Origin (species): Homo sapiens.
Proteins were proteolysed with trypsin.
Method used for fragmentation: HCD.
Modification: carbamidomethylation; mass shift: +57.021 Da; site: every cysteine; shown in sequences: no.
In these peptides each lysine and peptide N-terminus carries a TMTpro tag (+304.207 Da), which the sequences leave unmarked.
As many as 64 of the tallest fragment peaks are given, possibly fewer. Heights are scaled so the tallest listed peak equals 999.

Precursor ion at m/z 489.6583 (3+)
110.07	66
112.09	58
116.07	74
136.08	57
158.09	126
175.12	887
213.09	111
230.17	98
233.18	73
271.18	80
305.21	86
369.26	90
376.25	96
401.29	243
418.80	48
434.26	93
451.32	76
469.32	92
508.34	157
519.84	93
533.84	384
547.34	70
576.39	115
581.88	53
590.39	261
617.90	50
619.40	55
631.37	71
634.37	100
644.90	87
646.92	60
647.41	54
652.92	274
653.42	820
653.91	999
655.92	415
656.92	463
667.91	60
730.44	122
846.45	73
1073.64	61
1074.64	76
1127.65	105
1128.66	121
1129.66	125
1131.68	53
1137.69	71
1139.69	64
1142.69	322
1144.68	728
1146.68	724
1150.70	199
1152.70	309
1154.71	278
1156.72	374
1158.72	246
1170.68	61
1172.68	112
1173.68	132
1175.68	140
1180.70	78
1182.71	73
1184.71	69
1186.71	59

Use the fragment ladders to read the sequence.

For precursor m/z 489.6583 and charge 3+: neutral mass 1465.953 Da.

y ladder from the C-terminus, baseline water + proton = 19.018:
y1 175.12: +156.10 = R
y3 401.29: +226.17 = perhaps L/I + L/I
y5 631.37: +230.08 = perhaps E + T (order unknown)
y6 730.44: +99.07 = V
Last y -> MH+ (whole peptide): 736.52 = K(+304.21) with the terminal +304.21

Reading, N- to C-terminus: KV{230.08}{226.17}R (unresolved stretches are given as masses).

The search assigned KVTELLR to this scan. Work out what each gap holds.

230.08 = TE (calculated 230.090)
226.17 = LL (calculated 226.168)
Total: 1465.948 Da calculated, 1465.953 Da from the precursor.

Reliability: 0.90
Alternatives: KLSELLR | 0.10
Annotated peaks for the leading candidate: {"imm. R-NH3": 112.09, "y1-NH3": 158.09, "y1": 175.12, "y2-NH3": 271.18, "whole tag": 305.21, "b1 2+": 369.26, "y3": 401.29, "b2 2+": 418.80, "b3 2+": 469.32, "b4 2+": 533.84, "b5-NH3 2+": 581.88, "b5 2+": 590.39, "y5": 631.37, "b6 2+": 646.92, "y6": 730.44}